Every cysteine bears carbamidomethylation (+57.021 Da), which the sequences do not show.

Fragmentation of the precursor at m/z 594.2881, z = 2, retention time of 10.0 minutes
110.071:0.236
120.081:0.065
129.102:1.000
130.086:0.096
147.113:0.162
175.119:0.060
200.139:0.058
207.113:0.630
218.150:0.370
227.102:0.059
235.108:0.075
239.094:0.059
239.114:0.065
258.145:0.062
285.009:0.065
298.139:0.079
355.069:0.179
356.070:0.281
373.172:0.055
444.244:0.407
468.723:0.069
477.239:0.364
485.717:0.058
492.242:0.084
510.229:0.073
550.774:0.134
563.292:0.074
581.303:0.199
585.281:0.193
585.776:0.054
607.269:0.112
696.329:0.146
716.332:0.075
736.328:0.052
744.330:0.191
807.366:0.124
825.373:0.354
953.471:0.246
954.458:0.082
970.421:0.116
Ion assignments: 110.071 [imm. H] | 120.081 [imm. F] | 129.102 [y1-18] | 130.086 [y1-17] | 147.113 [y1] | 200.139 [y2-18] | 207.113 [a2] | 218.150 [y2] | 227.102 [int. PE] | 235.108 [b2] | 258.145 [int. KE] | 298.139 [int. PEA] | 373.172 [int. KED] | 444.244 [y4] | 468.723 [y8-17^2+] | 477.239 [y8^2+] | 485.717 [b8^2+] | 492.242 [b4] | 510.229 [int. KEDH] | 550.774 [y9^2+] | 563.292 [y5-18] | 581.303 [y5] | 585.281 [precursor-18^2+] | 585.776 [precursor-17^2+] | 607.269 [b5] | 696.329 [y6] | 716.332 [a6] | 744.330 [b6] | 807.366 [y7-18] | 825.373 [y7] | 953.471 [y8] | 970.421 [b8]
ID: SFKEDHPEAK
Confidence in the match: 99%
PTMs: none
Calculated monoisotopic mass: 1186.5619 Da
From protein: HMG box domain-containing protein (AXG93_777s1140, A0A176VRX4)
Species: Marchantia polymorpha
Neutral mass: 1186.562 Da
Residues the ladder does not order: P7-E8

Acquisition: organism=Marchantia polymorpha. The proteins underwent trypsin digestion. The mass spectrometer used was Q Exactive Plus, with HCD as the fragmentation method.